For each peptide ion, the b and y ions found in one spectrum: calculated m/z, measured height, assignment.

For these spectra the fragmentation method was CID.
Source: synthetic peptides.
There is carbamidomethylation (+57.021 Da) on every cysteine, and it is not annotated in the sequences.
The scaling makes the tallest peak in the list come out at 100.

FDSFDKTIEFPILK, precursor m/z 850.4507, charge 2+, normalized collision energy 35
[
#1 260.20 : 5 y(2)
#2 263.10 : 3 b(2)
#3 350.13 : 6 b(3)
#4 373.28 : 2 y(3)
#5 470.33 : 27 y(4)
#6 544.84 : 5 y(9)++
#7 602.35 : 4 y(10)++
#8 612.23 : 12 b(5)
#9 615.79 : 1 b(10)++
#10 617.40 : 37 y(5)
#11 664.31 : 8 b(11)++
#12 675.89 : 3 y(11)++
#13 719.40 : 100 y(12)++
#14 720.86 : 6 b(12)++
#15 740.33 : 8 b(6)
#16 746.44 : 20 y(6)
#17 776.92 : 8 y(13)++
#18 841.37 : 16 b(7)
#19 859.53 : 17 y(7)
#20 954.46 : 8 b(8)
#21 960.58 : 50 y(8)
#22 1083.50 : 27 b(9)
#23 1088.67 : 25 y(9)
#24 1203.70 : 14 y(10)
#25 1230.57 : 24 b(10)
#26 1350.77 : 2 y(11)
#27 1437.80 : 2 y(12)
#28 1440.70 : 13 b(12)
#29 1553.79 : 8 b(13)
]

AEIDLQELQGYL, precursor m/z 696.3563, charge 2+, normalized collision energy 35
[
#1 295.17 : 4 y(2)
#2 314.17 : 6 b(3)
#3 352.19 : 12 y(3)
#4 429.20 : 10 b(4)
#5 480.25 : 19 y(4)
#6 542.28 : 26 b(5)
#7 593.33 : 28 y(5)
#8 670.34 : 100 b(6)
#9 722.37 : 76 y(6)
#10 799.38 : 22 b(7)
#11 850.43 : 35 y(7)
#12 912.47 : 21 b(8)
#13 963.51 : 6 y(8)
#14 1040.53 : 28 b(9)
#15 1078.54 : 10 y(9)
#16 1097.55 : 16 b(10)
#17 1260.61 : 8 b(11)
]

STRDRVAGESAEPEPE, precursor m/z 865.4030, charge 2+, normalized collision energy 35
[
#1 245.11 : 3 y(2)
#2 345.19 : 2 b(3)
#3 460.22 : 15 b(4)
#4 471.21 : 7 y(4)
#5 486.75 : 5 b(9)++
#6 530.26 : 3 b(10)++
#7 565.78 : 7 b(11)++
#8 600.25 : 1 y(5)
#9 616.32 : 14 b(5)
#10 630.30 : 53 b(12)++
#11 678.83 : 8 b(13)++
#12 743.35 : 100 b(14)++
#13 758.32 : 2 y(7)
#14 771.36 : 3 y(14)++
#15 786.42 : 1 b(7)
#16 791.88 : 6 b(15)++
#17 821.89 : 2 y(15)++
#18 843.44 : 9 b(8)
#19 972.49 : 6 b(9)
#20 1114.49 : 2 y(11)
#21 1130.55 : 4 b(11)
#22 1259.60 : 9 b(12)
#23 1270.59 : 18 y(12)
#24 1385.62 : 2 y(13)
]

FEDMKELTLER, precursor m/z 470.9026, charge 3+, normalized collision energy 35
[
#1 175.12 : 3 y(1)
#2 209.13 : 2 y(3)++
#3 259.65 : 5 y(4)++
#4 277.12 : 37 b(2)
#5 304.16 : 9 y(2)
#6 316.19 : 2 y(5)++
#7 326.14 : 1 b(5)++
#8 390.67 : 4 b(6)++
#9 392.15 : 13 b(3)
#10 417.25 : 21 y(3)
#11 444.76 : 5 y(7)++
#12 447.21 : 10 b(7)++
#13 497.73 : 4 b(8)++
#14 510.28 : 31 y(8)++
#15 518.29 : 26 y(4)
#16 523.19 : 3 b(4)
#17 567.79 : 100 y(9)++
#18 631.38 : 6 y(5)
#19 632.32 : 35 y(10)++
#20 651.28 : 2 b(5)
#21 760.42 : 4 y(6)
#22 780.32 : 4 b(6)
#23 893.41 : 3 b(7)
]